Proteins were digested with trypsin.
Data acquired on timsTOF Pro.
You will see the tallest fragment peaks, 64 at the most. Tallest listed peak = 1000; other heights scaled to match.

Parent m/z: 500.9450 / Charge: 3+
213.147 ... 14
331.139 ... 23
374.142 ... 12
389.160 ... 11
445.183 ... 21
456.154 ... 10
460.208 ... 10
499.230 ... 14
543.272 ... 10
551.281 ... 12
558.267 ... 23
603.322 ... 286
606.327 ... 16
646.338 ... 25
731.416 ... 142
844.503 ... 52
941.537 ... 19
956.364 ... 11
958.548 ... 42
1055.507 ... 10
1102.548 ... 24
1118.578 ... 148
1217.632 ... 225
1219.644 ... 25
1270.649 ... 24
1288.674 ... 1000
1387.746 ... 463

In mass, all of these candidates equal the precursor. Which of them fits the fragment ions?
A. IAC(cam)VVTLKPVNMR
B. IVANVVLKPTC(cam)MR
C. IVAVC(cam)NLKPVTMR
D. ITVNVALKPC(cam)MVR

Selected: C, IVAVC(cam)NLKPVTMR.

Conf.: firm, 99%
Assignments:
603.322: y5
731.416: y6
844.503: y7
958.548: y8
1118.578: y9
1217.632: y10
1288.674: y11
1387.746: y12
551.281: y9-NH3^2
1270.649: y11-H2O
331.139: int. AVC(cam)
445.183: int. AVC(cam)N